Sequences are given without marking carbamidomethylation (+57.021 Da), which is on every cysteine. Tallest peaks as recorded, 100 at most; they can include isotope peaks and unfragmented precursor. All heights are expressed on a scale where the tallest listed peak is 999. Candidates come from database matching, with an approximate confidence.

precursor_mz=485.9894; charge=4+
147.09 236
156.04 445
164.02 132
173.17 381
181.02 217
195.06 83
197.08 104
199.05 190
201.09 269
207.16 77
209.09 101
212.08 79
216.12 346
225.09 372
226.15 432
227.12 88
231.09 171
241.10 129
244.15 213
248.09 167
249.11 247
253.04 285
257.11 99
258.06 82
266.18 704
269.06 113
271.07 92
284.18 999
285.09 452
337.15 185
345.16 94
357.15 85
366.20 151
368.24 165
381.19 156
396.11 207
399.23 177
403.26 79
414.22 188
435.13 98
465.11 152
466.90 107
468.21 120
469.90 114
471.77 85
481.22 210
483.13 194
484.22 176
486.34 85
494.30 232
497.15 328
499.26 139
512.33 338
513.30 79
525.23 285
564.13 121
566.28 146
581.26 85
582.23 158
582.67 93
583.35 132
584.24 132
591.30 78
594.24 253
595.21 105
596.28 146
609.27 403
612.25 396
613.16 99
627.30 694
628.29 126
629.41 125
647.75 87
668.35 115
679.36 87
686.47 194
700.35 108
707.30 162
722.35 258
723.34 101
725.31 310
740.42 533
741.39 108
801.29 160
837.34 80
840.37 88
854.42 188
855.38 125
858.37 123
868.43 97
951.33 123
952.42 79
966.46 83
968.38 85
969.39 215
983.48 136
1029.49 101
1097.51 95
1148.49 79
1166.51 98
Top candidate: SQEFHSLEDKLDLDHK - very strong
Modifications: none | Monoisotopic mass: 1939.9276 Da | Error: +0.5 ppm | Matched intensity: 36% | Bond coverage: 11 of 15 | Specificity: one end was not made by the enzyme
Labelled peaks: 147.09: y1, 284.18: y2, 399.23: y3, 512.33: y4, 627.30: y5, 740.42: y6, 868.43: y7, 983.48: y8, 725.31: y12++, 216.12: b2, 345.16: b3, 173.17: b3++, 266.18: y2-H2O, 381.19: y3-H2O, 494.30: y4-H2O, 609.27: y5-H2O, 199.05: b2-NH3, 612.25: b5-NH3, 513.30: y4 isotope, 613.16: b5-NH3 isotope, 628.29: y5 isotope, 741.39: y6 isotope

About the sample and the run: The proteins had been digested by trypsin. Ions fragmented via HCD. Expect fragment mass errors of up to 0.5 m/z.